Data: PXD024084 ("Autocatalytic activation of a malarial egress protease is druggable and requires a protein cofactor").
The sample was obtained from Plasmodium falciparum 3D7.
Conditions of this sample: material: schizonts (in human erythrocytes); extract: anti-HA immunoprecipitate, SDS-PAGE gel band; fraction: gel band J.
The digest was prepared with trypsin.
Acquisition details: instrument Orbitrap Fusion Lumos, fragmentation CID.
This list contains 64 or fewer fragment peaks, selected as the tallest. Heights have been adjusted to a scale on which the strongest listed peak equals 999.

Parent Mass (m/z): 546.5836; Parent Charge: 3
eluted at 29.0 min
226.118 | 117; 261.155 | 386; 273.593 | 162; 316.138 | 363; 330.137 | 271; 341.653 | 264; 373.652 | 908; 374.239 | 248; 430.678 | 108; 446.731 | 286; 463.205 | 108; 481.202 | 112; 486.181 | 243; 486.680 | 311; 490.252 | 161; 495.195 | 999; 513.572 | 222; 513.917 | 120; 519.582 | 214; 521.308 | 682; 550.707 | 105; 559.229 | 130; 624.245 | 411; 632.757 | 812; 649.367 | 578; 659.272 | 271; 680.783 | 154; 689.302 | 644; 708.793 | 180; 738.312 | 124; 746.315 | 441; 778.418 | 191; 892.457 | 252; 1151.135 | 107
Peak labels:
261.155 y2
374.239 y3
521.308 y4
649.367 y5
778.418 y6
892.457 y7
446.731 y7^2
490.252 y8^2
273.593 b4^2
659.272 b5
330.137 b5^2
373.652 b6^2
430.678 b7^2
495.195 b8^2
559.229 b9^2
632.757 b10^2
689.302 b11^2
746.315 b12^2
486.181 b8-18^2
486.680 b8-17^2
550.707 b9-17^2
624.245 b10-17^2
680.783 b11-17^2
Peptide call: NHM[Oxidation]M[Oxidation]LSNEQFINK
Probability: 0.95
PTMs: oxidation on M3 and oxidation on M4; Monoisotopic mass: 1636.7338 Da; Matched intensity: 82%; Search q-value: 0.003; Organism: Plasmodium falciparum; Neutral mass: 1636.729 Da; Order not shown by the fragments: N1-M4